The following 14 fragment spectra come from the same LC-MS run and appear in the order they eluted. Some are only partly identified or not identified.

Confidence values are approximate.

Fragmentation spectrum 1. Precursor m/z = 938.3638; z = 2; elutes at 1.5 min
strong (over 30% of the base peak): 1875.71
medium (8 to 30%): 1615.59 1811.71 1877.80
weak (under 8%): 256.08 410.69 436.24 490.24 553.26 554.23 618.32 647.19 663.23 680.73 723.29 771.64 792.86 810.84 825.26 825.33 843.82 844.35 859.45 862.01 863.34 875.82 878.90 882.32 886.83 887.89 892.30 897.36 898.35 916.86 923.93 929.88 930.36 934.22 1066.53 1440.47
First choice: LM[Oxidation]HSC[Carbamidomethyl]SC[Carbamidomethyl]C[Carbamidomethyl]QEMTTSK, 0.60
Ions assigned: 1875.71 parent; 1615.59 y13; 892.30 b7; 436.24 y4; 1440.47 b11

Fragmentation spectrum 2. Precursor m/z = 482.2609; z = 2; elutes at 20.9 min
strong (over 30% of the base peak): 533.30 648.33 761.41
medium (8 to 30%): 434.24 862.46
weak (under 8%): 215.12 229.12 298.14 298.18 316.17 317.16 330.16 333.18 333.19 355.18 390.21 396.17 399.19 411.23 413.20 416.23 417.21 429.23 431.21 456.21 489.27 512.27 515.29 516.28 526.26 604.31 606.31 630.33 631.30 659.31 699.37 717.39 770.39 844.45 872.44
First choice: TTLDVTTGR, 0.99
Modified residues: none
Ions assigned: 648.33 y6; 761.41 y7; 533.30 y5; 434.24 y4; 862.46 y8; 631.30 y6-NH3; 333.18 y3; 512.27 b5-H2O; 417.21 y4-NH3; 330.16 internal TLD; 431.21 b4; 516.28 y5-NH3; 416.23 y4-H2O; 515.29 y5-H2O; 844.45 y8-H2O; 298.18 b3-H2O; 413.20 b4-H2O; 215.12 y2-NH3

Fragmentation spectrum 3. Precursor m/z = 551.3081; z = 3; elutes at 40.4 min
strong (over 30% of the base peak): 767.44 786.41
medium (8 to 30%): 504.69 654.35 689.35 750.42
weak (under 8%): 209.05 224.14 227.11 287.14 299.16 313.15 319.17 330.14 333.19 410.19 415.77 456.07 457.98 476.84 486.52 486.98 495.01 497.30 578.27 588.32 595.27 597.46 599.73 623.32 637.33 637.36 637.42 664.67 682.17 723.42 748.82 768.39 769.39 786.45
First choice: NKLPSNIVPNTAVER, 0.90
Modified residues: none | Source protein: Complement component 5 (c5, A0A8C9XJE4)
Ions assigned: 786.41 y7; 767.44 b7; 654.35 b6; 689.35 y6; 750.42 b7-NH3; 637.33 b6-NH3; 319.17 b6-NH3++; 769.39 y7-NH3; 287.14 y2-NH3; 768.39 y7-H2O; 313.15 internal PNT

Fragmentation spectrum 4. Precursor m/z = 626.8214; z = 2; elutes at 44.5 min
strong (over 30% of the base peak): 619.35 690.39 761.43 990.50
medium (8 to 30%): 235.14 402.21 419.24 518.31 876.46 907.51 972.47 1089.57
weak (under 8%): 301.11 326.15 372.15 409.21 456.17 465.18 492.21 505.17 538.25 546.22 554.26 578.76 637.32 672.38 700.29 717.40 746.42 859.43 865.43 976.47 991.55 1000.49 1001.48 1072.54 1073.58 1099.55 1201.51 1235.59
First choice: GRYDSGVAIAML, 0.40; YGRM[Oxidation]IVEVGGR, 0.15
Ions assigned (top candidate): 990.50 b10; 761.43 y8; 876.46 y9; 972.47 b10-H2O; 518.31 y5; 492.21 b4

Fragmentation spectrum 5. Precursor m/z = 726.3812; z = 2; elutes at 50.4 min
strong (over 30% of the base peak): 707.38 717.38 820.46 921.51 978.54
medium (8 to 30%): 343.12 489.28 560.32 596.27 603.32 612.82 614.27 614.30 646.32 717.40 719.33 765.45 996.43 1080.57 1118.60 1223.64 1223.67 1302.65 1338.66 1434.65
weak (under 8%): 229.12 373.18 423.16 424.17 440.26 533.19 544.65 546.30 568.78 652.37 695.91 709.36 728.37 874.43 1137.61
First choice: IDSGTGTIFAQSVR, 0.99
Modified residues: none | Source protein: Immunoglobulin heavy variable 1-4 (A0A8C9Z0K9)
Ions assigned: 707.38 y6; 978.54 y9; 820.46 y7; 921.51 y8; 717.38 parent-H2O++; 614.27 b7-H2O; 560.32 y5; 1223.64 y12; 603.32 y12-H2O++; 489.28 y4; 1338.66 y13; 1118.60 y11-H2O; 229.12 b2; 373.18 b4; 874.43 b9-H2O

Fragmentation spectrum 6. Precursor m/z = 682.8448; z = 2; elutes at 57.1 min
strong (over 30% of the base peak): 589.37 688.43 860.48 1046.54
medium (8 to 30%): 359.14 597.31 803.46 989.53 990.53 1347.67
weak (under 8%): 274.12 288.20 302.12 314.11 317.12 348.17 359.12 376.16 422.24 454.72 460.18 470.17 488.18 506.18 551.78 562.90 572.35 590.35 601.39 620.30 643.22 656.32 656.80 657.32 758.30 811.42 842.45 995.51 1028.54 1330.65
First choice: GNFGEGDVSLTIR, 0.99
Modified residues: none | Source protein: Ig-like domain-containing protein (A0A8C9XT36)
Ions assigned: 1046.54 y10; 860.48 y8; 589.37 y5; 688.43 y6; 803.46 y7; 359.14 b4-NH3; 990.53 y9 M+1; 597.31 y11++; 989.53 y9; 572.35 y5-NH3; 1028.54 y10-H2O; 758.30 b8-H2O; 359.12 internal GEGD; 288.20 y2; 488.18 b5-NH3; 376.16 b4; 422.24 y8-NH3++

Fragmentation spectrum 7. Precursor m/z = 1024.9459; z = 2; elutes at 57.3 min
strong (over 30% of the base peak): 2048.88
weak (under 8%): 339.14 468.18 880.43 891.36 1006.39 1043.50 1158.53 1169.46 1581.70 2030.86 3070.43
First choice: SHNEPYYDYGGAFQC[Carbamidomethyl]LK, 0.90
Modified residues: carbamidomethylation on C15 | Source protein: Serotransferrin (tfa, A0A8D0AFZ3)
Ions assigned: 2048.88 parent; 468.18 b4; 1581.70 y13; 339.14 b3; 1006.39 b8; 1043.50 y9; 880.43 y8; 1158.53 y10; 891.36 b7; 1169.46 b9

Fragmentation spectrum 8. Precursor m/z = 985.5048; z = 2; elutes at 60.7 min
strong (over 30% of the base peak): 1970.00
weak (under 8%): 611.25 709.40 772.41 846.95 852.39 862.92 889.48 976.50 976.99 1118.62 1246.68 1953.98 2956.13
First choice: NYFEGLQTKPEFQAAVK, 0.90
Modified residues: none | Source protein: Apolipoprotein A-II (A0A8D0A0J5)
Ions assigned: 1970.00 parent; 889.48 y8; 1118.62 y10; 611.25 b5; 1246.68 y11; 862.92 b15++; 976.50 parent-H2O++; 852.39 b7; 976.99 parent-NH3++; 846.95 y15++

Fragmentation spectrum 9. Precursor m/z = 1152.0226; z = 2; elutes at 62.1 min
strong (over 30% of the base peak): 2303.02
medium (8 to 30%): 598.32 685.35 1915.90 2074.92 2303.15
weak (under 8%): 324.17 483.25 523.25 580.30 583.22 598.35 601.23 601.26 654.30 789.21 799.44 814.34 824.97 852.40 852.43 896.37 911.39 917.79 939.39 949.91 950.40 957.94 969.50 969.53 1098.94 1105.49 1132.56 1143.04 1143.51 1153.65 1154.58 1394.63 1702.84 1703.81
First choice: VEC[Carbamidomethyl]PDPNVMEYGNISPPQEK, 0.90
Modified residues: carbamidomethylation on C3 | Source protein: C3/C5 convertase (LOC116064868, A0A8C9YEC5)
Ions assigned: 2303.02 parent; 598.32 y5; 2074.92 y18; 685.35 y6; 601.23 b5; 969.50 y9; 911.39 b8; 1143.51 parent-NH3++; 1132.56 y10; 957.94 y17++; 580.30 y5-H2O; 1702.84 y15; 483.25 y4-H2O; 583.22 b5-H2O

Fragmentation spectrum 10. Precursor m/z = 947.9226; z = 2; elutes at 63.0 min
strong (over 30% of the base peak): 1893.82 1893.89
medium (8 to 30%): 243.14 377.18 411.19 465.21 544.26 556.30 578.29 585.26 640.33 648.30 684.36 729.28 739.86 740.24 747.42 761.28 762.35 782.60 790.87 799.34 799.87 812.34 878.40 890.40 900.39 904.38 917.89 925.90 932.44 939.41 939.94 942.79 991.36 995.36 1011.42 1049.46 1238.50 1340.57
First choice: LEELATNDMVMAEADSR, 0.90
Modified residues: none | Source protein: ZP domain-containing protein (LOC116066630, A0A8C9YCV3)
Ions assigned: 762.35 y14++; 878.40 y8; 939.41 parent-NH3++; 377.18 y3; 648.30 y6; 556.30 b5; 243.14 b2; 1238.50 y11

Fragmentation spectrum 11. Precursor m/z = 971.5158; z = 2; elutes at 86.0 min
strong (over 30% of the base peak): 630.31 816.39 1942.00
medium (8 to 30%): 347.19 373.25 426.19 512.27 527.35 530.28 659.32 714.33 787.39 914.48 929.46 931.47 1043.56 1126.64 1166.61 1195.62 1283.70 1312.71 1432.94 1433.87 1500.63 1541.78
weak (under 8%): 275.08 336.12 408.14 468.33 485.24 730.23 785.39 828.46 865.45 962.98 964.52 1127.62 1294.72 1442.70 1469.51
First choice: VSLTEEQLLLWPADAEK, 0.99
Modified residues: none | Source protein: 2',3'-cyclic-nucleotide 3'-phosphodiesterase (cnp, A0A8C9Y567)
Ions assigned: 630.31 y6; 816.39 y7; 1942.00 parent; 929.46 y8; 1312.71 b11; 530.28 b5; 1126.64 b10; 1283.70 y11; 659.32 b6; 347.19 y3; 787.39 b7; 1541.78 y13; 512.27 b5-H2O; 1294.72 b11-H2O

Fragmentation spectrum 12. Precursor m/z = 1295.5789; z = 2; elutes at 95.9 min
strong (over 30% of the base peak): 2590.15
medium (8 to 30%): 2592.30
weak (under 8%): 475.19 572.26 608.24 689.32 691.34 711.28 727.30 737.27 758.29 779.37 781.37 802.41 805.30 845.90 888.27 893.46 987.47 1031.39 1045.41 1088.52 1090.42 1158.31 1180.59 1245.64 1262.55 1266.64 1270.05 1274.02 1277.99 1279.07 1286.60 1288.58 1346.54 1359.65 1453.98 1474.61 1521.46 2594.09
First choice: VYDDDFFESLDGVTNALDNVDAR, 0.90
Modified residues: none
Ions assigned: 2590.15 parent; 802.41 y7; 1286.60 parent-H2O++; 1088.52 y10; 1031.39 b8; 1346.54 b11; 987.47 y9; 689.32 y6; 475.19 b4-H2O; 737.27 b6-H2O; 1359.65 y13

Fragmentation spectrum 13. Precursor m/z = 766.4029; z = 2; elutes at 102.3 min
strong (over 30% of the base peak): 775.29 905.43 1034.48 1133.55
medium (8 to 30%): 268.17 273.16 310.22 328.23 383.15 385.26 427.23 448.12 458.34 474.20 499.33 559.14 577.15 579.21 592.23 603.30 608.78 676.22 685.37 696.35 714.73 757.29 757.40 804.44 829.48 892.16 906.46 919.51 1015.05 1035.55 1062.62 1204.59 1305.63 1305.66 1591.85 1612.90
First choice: ILTAVEGDC[Carbamidomethyl]DVVLK, 0.90
Modified residues: carbamidomethylation on C9 | Source protein: Alpha-2-HS-glycoprotein 2 (LOC116046162, A0A8D0CRV6)
Ions assigned: 1034.48 y9; 1133.55 y10; 905.43 y8; 1305.63 y12; 757.40 parent-H2O++; 1204.59 y11; 328.23 b3; 474.20 internal C[Carbamidomethyl]DVV; 458.34 y4; 448.12 internal GDC[Carbamidomethyl]D; 310.22 b3-H2O

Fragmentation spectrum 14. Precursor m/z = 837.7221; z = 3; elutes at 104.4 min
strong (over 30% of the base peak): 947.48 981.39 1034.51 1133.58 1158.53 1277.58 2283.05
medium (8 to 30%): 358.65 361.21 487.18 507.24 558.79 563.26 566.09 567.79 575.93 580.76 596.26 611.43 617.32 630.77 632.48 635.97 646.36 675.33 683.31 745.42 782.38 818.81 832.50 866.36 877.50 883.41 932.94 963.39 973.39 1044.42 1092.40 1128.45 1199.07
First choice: DLSEEDHFALILFDDSTDSWR, 0.90
Modified residues: none | Source protein: Inter-alpha-trypsin inhibitor heavy chain H3 (LOC116035245, A0A8C9YZJ4)
Ions assigned: 2283.05 y19; 981.39 y8; 963.39 y8-H2O; 866.36 y7; 1128.45 y9; 563.26 y4; 973.39 b8; 1044.42 b9
Probably mixed in: IIAYYHTDGNEVVSDSVWVDVK (3+, m/z 837.08): 361.21 y3; 646.36 y5; 947.48 y8; 1034.51 y9; 1133.58 y10; 1277.58 b11

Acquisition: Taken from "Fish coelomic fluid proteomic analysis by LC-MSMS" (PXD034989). Proteins were subjected to digestion with trypsin. MS/MS acquired on timsTOF Pro.